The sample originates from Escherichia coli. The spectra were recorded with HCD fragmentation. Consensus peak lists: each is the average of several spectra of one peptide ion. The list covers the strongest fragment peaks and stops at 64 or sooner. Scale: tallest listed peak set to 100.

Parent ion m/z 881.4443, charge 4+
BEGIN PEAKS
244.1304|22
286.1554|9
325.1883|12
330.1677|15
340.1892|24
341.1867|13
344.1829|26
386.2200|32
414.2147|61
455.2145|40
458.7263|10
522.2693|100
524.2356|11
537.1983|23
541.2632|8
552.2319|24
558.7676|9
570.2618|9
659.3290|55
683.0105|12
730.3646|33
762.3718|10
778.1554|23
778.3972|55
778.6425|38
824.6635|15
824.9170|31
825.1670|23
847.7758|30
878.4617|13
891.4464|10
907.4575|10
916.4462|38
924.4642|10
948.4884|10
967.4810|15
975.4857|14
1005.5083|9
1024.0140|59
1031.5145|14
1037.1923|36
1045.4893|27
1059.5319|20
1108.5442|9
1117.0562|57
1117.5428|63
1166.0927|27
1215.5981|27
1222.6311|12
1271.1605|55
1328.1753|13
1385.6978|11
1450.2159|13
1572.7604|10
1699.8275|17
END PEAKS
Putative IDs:
* AGVWPLEDNPLVNAPHIQNELVAEWAHPYSR - 0.99
Molecular formula: C161H236N44O46 | Explained intensity: 65% | Residues the ladder does not order: A1-V3, P5-L6, V12-N13, H16-I17, Q18-L21, P28-R31
Fragment ions: internal VW (286.1554), internal NPL (325.1883), y(5)²⁺ (330.1677), internal PLE (340.1892), a(4) (386.2200), b(4) (414.2147), internal PLED (455.2145), y(7)²⁺ (458.7263), y(4) (522.2693), internal EWAH (524.2356), y(9)²⁺ (558.7676), y(5) (659.3290), y(17)³⁺ (683.0105), y(6) (730.3646), y(28)⁴⁺ (824.6635), y(28)⁴⁺ M+1 (824.9170), y(28)⁴⁺ M+2 (825.1670), y(22)³⁺ (847.7758), y(7) (916.4462), y(16)²⁺ (975.4857), y(17)²⁺ (1024.0140), y(27)³⁺ (1037.1923), y(8) (1045.4893), y(18)²⁺ (1059.5319), y(20)²⁺ (1166.0927), y(10) (1215.5981), y(21)²⁺ (1222.6311), y(22)²⁺ (1271.1605), y(23)²⁺ (1328.1753), y(24)²⁺ (1385.6978), y(25)²⁺ (1450.2159), y(14) (1699.8275)